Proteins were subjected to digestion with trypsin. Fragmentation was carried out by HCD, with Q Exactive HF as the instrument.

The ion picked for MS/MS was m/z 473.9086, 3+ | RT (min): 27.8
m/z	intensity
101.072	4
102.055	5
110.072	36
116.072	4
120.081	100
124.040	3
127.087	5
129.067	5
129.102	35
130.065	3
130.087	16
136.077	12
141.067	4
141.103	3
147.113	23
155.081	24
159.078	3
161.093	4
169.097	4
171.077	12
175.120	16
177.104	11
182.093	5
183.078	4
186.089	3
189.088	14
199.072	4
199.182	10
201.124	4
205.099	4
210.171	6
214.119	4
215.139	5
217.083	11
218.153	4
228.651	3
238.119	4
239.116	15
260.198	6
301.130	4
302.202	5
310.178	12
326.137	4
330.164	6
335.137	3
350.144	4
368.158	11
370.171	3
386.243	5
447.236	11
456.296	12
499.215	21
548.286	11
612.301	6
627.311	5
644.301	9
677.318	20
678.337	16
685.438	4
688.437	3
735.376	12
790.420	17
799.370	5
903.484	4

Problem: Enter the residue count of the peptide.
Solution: 12 residues in total.

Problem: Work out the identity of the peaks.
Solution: [(147.113, "y1 +K"), (310.178, "y2 +Y"), (447.236, "y3 +H"), (548.286, "y4 +T"), (677.318, "y5 +E"), (790.420, "y6 +L"), (903.484, "y7 +L"), (129.102, "y1-H2O"), (130.087, "y1-NH3"), (330.164, "y5-H2O^2"), (182.093, "b2-H2O"), (183.078, "b2-NH3"), (370.171, "b4-H2O"), (499.215, "b5-H2O"), (612.301, "b6-H2O"), (101.072, "a1"), (350.144, "internal ETH-H2O"), (368.158, "internal ETH"), (102.055, "E immonium"), (110.072, "H immonium"), (136.077, "Y immonium")]

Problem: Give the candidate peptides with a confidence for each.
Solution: QATSELLETHYK - almost certain

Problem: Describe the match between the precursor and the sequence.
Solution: The theoretical value, m/z 473.9087, yields a relative error of -0.1 ppm.

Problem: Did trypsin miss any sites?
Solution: None.